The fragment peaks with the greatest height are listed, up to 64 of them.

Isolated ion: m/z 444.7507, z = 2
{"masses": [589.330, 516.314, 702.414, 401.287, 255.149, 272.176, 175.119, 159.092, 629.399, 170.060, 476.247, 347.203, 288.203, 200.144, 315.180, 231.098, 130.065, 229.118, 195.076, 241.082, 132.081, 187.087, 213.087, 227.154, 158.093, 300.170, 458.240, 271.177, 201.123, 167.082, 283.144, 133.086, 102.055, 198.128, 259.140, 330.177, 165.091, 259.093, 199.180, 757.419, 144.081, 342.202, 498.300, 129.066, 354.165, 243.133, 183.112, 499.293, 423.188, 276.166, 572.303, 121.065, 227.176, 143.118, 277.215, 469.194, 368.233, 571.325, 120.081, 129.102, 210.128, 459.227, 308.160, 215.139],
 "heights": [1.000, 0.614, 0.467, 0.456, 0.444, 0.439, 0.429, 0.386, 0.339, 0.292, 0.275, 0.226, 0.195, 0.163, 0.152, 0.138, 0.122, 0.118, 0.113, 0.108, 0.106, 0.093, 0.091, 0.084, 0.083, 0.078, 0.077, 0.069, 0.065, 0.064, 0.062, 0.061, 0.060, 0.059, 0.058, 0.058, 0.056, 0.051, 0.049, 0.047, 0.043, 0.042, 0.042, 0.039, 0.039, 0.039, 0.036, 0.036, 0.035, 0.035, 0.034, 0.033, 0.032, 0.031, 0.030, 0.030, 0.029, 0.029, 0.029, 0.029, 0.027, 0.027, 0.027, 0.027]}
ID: WLLEATR
Estimated probability: 0.99
PTMs: none
Formula: C41H65N11O11
Monoisotopic mass: 887.4865 Da
Precursor mass error: +0.4 ppm
Cleavages seen: 6 of 6
Protein match: Small ribosomal subunit protein uS7 (rpsG, A0AAI8MPA9)
Residues: 102-108
Residues whose order the peaks leave open: none
Ion assignments:
* 102.055 = imm E
* 158.093 = y1-NH3
* 159.092 = imm W
* 175.119 = y1
* 199.180 = internal LL-CO
* 215.139 = internal LE-CO
* 227.176 = internal LL
* 243.133 = internal LE
* 259.140 = y2-NH3
* 272.176 = a2
* 276.166 = y2
* 300.170 = b2
* 330.177 = y3-NH3
* 347.203 = y3
* 458.240 = y4-H2O
* 476.247 = y4
* 571.325 = y5-H2O
* 572.303 = y5-NH3
* 589.330 = y5
* 702.414 = y6

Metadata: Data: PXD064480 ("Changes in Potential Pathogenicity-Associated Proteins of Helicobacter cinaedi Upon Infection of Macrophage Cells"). Species of origin: Helicobacter cinaedi CCUG 18818 = ATCC BAA-847. The sample: strain: ATCC BAA-847. Proteins were cut into peptides with trypsin. MS used: Q Exactive HF.